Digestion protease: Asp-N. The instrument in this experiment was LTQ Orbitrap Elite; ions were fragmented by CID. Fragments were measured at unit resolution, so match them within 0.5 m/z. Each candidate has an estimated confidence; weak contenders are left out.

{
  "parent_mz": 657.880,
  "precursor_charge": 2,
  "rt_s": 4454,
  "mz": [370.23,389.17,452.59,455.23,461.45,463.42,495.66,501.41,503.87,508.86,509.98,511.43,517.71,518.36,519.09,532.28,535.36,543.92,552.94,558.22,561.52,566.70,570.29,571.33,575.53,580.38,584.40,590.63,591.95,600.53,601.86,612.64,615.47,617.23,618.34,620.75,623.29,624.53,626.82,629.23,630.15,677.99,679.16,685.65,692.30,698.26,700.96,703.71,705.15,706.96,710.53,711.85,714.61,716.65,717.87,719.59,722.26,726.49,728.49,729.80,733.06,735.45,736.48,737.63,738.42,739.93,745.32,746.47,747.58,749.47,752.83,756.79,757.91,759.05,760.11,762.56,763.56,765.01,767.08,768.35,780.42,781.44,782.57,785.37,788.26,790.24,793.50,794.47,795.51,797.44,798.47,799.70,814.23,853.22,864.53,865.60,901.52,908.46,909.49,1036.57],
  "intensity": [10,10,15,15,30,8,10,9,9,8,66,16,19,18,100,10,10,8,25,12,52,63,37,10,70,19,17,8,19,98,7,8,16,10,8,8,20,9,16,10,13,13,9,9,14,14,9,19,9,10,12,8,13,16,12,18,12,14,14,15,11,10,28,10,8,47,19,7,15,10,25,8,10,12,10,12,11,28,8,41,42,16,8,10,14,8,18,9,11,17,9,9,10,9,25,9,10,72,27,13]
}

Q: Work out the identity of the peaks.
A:
535.36	y4
745.32	y6
901.52	y7
600.53	y10^2+
570.29	b5
780.42	b7
908.46	b8
1036.57	b9
519.09	b9^2+
575.53	b10^2+
389.17	y3-H2O
571.33	b5 13C
746.47	y6 13C
781.44	b7 13C
909.49	b8 13C

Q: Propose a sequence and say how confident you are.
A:
1. DGIQRPLKQIF, very strong

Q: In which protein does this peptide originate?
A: V-type proton ATPase catalytic subunit A (vma1, P31406), residues 107 to 117.